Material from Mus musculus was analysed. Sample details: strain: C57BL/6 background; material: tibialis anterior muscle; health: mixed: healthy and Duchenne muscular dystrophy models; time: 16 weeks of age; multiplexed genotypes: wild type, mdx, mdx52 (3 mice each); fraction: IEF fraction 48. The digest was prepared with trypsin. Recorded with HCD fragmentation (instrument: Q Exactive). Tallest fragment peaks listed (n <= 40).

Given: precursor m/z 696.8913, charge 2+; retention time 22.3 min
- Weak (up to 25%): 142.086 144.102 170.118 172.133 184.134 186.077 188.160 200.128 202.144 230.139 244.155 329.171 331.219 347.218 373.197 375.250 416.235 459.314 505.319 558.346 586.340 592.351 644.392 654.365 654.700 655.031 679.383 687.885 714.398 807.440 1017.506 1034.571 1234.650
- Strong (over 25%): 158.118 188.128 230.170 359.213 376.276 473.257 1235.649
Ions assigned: 376.276 [y1 +K[TMT6plex]]; 505.319 [y2 +E]; 592.351 [y3 +S]; 679.383 [y4 +S]; 807.440 [y5 +Q]; 1034.571 [y8 +GGI]; 359.213 [b1 +[TMT6plex]-E]; 416.235 [b2 +G]; 473.257 [b3 +G]; 586.340 [b4 +I]; 714.398 [b5 +Q]; 1017.506 [b8 +SSE]; 331.219 [a1]; 558.346 [a4]; 687.885 [precursor-H2O++]; 230.170 [whole tag]
Proposed peptide: [TMT6plex]-EGGIQSSEK[TMT6plex] (high, 99%)
Chemical formula: C53[13C]8H103N13[15N]2O21 | Calculated mass: 1391.7662 Da | Error: +1.3 ppm | Bond coverage: 8 of 8 | Taxon: Mus musculus | Measured neutral mass: 1391.768 Da | Residues the ladder does not order: none